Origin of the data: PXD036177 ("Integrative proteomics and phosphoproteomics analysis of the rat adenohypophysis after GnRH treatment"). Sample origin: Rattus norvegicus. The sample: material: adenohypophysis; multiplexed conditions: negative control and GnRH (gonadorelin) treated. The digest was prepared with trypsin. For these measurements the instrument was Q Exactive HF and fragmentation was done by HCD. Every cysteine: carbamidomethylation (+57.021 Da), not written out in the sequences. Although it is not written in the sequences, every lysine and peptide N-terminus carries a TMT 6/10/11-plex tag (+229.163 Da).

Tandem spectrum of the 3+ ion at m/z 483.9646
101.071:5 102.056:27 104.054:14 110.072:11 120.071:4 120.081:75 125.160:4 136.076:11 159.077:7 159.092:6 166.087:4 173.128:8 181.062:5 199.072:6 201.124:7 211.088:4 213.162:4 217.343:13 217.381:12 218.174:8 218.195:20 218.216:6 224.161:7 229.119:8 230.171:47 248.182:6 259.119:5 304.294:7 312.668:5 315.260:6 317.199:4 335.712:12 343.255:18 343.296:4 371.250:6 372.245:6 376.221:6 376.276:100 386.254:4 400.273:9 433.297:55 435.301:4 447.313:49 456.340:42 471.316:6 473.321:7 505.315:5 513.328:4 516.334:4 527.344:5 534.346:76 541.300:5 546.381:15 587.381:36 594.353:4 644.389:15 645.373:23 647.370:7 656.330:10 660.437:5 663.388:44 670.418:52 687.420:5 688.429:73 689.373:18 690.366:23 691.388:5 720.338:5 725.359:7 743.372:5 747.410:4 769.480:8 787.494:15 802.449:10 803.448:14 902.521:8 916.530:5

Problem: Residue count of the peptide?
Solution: It has 9 residues.

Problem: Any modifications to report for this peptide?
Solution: None to report.

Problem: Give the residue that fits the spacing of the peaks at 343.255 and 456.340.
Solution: The gap is 113.085, which matches leucine or isoleucine (L/I), residue mass 113.084.

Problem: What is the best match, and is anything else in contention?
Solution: LLMTVESAK
Confidence: 99%
Alternatives: -

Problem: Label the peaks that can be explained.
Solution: 376.28 y1 | 534.35 y3 | 688.43 b4 | 670.42 b4-18 | 447.31 y2 | 230.17 tag ion | 663.39 y4 | 456.34 b2 | 587.38 b3 | 102.06 immonium E | 645.37 y4-18 | 343.26 b1 | 787.49 b5 | 104.05 immonium M | 229.12 int(VE) | 769.48 b5-18 | 173.13 int(TV-28) | 224.16 y2^2+ | 201.12 int(TV) | 159.08 int(SA) | 315.26 a1 | 660.44 a4 | 516.33 y3-18

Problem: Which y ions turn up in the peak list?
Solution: y1, y2, y3 and y4.

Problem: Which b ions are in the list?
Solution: b1, b2, b3, b4 and b5.

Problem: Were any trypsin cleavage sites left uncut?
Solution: There are none.

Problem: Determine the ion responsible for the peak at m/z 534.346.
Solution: m/z 534.346, ion y3, the last 3 residues (SAK), charge 1+.